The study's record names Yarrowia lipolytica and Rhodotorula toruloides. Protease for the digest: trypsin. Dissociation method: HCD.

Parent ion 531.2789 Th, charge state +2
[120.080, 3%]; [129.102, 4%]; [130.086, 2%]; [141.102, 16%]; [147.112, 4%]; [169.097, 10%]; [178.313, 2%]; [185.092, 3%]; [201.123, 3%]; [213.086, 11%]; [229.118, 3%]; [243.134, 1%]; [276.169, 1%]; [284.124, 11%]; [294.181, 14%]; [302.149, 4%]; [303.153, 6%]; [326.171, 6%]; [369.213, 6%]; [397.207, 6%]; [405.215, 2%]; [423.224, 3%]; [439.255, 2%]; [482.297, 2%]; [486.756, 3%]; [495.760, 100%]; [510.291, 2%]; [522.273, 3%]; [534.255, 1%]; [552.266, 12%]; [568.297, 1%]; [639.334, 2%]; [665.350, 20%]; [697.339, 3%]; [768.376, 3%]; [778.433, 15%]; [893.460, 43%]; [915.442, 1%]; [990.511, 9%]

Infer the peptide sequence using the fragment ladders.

Charge 2+ and m/z 531.2789 put the neutral mass of the precursor at 1060.543 Da.

y series, read from the C-terminus, starting from water plus a proton (19.018):
y1 147.112: +128.094 = K
y2 294.181: +147.069 = F
y3 423.224: +129.043 = E
y4 552.266: +129.042 = E
y5 665.350: +113.084 = L/I
y6 778.433: +113.083 = L/I
y7 893.460: +115.027 = D
y8 990.511: +97.051 = P
Step from the final y ion to the whole peptide (MH+): 71.04 = A

b ions in order from the N-terminus, measured from a proton (1.007):
b2 169.097: +168.090 = possibly A + P (order not shown)
b3 284.124: +115.027 = D
b4 397.207: +113.083 = L/I
b5 510.291: +113.084 = L/I
b6 639.334: +129.043 = E
b7 768.376: +129.042 = E
b8 915.442: +147.066 = F
Difference between MH+ less water and the last b ion: 128.10 = K

With a calculated mass of 1060.544 Da, APDLLEEFK is the matched peptide. The steps do not tell L from I, so the letters chosen there are not shown by the ladders.

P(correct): 99%
Fragment annotation: 120.080 = Imm-F | 129.102 = y1-H2O | 130.086 = y1-NH3 | 141.102 = a2 | 147.112 = y1 | 169.097 = b2 | 185.092 = int PD-CO | 201.123 = int DL-CO | 213.086 = int PD | 229.118 = int DL | 243.134 = int LE | 276.169 = y2-H2O | 284.124 = b3 | 294.181 = y2 | 326.171 = int PDL | 369.213 = a4 | 397.207 = b4 | 405.215 = y3-H2O | 423.224 = y3 | 439.255 = int PDLL | 482.297 = a5 | 486.756 = y8-H2O++ | 495.760 = y8++ | 510.291 = b5 | 522.273 = parent-H2O++ | 534.255 = y4-H2O | 552.266 = y4 | 568.297 = int PDLLE | 639.334 = b6 | 665.350 = y5 | 697.339 = int PDLLEE | 768.376 = b7 | 778.433 = y6 | 893.460 = y7 | 915.442 = b8 | 990.511 = y8